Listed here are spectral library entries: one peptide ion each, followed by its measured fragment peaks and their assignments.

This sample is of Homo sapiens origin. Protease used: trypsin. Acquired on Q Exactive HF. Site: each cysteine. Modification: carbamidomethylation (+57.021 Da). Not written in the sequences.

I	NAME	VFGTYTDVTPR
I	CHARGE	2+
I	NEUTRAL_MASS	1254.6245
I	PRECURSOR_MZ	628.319
|| MZ || Height [%] || Annotation ||
|| 101.071 || 7 ||  ||
|| 110.071 || 22 ||  ||
|| 114.092 || 4 ||  ||
|| 120.081 || 87 || imm(F) ||
|| 129.103 || 34 ||  ||
|| 130.086 || 7 ||  ||
|| 136.076 || 28 || imm(Y) ||
|| 147.112 || 17 ||  ||
|| 157.134 || 5 ||  ||
|| 159.075 || 4 || internal-GT ||
|| 169.133 || 4 ||  ||
|| 171.113 || 6 ||  ||
|| 175.119 || 18 || y1 ||
|| 182.060 || 3 ||  ||
|| 183.227 || 4 ||  ||
|| 199.180 || 60 ||  ||
|| 201.123 || 4 || internal-VT ||
|| 205.095 || 4 || internal-FG ||
|| 208.296 || 8 ||  ||
|| 215.139 || 7 ||  ||
|| 217.159 || 4 ||  ||
|| 219.149 || 67 || a2 ||
|| 226.118 || 23 ||  ||
|| 227.175 || 23 ||  ||
|| 246.181 || 6 ||  ||
|| 247.144 || 22 || b2 ||
|| 272.171 || 14 || y2 ||
|| 277.111 || 4 ||  ||
|| 297.347 || 4 ||  ||
|| 304.167 || 4 || b3 ||
|| 325.187 || 9 ||  ||
|| 325.745 || 4 ||  ||
|| 330.187 || 5 ||  ||
|| 360.190 || 5 ||  ||
|| 373.222 || 7 || y3 ||
|| 410.131 || 5 ||  ||
|| 471.225 || 6 ||  ||
|| 471.293 || 100 ||  ||
|| 541.224 || 5 ||  ||
|| 587.315 || 16 || y5 ||
|| 671.413 || 5 ||  ||
|| 688.365 || 29 || y6 ||
|| 817.069 || 4 ||  ||
|| 851.422 || 31 || y7 ||
|| 900.476 || 14 ||  ||
|| 926.476 || 4 ||  ||
|| 952.460 || 6 || y8 ||
|| 965.474 || 6 ||  ||
|| 991.477 || 7 || y9-H2O ||
|| 1009.491 || 74 || y9 ||
|| 1029.503 || 18 ||  ||
|| 1156.561 || 7 || y10 ||
Estimated confidence: 99%